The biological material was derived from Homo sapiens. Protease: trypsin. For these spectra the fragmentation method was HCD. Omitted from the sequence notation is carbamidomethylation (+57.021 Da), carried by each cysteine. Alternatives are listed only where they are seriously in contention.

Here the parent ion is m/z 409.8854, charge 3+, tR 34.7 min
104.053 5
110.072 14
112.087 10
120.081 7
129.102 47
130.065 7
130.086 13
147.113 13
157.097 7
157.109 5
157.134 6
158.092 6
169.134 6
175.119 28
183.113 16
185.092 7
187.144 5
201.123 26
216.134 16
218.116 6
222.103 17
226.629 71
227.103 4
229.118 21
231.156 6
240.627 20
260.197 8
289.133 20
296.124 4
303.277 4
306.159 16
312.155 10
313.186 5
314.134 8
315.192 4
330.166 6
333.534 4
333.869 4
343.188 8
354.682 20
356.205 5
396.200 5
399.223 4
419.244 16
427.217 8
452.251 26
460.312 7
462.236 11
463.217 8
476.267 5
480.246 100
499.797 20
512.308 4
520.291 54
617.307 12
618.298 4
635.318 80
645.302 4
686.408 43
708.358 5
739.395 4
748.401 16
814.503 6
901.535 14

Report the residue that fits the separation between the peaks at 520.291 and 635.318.
The two peaks differ by 115.027; this matches aspartate (D), residue mass 115.027.

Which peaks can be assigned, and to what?
  175.119 y1 +R
  306.159 y2 +M
  419.244 y3 +I
  520.291 y4 +T
  635.318 y5 +D
  748.401 y6 +I
  343.188 b2 +RW
  480.246 b3 +H
  240.627 b3++
  708.358 b5 +ID
  354.682 b5++
  157.109 y1-H2O
  158.092 y1-NH3
  289.133 y2-NH3
  617.307 y5-H2O
  462.236 b3-H2O
  463.217 b3-NH3
  396.200 b6-H2O++
  315.192 a2
  452.251 a3
  201.123 internal-ID-CO
  229.118 internal-ID
  312.155 internal-IDT-H2O
  330.166 internal-IDT
  104.053 imm(M)
  110.072 imm(H)
  112.087 imm(R-NH3)

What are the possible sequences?
RWHIDTIMR, probability 0.99

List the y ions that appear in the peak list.
y1, y2, y3, y4, y5 and y6.

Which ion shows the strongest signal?
m/z 480.246 is assigned as b3, that is, the first 3 residues (RWH), charge 1+.

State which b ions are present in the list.
b2, b3 and b5.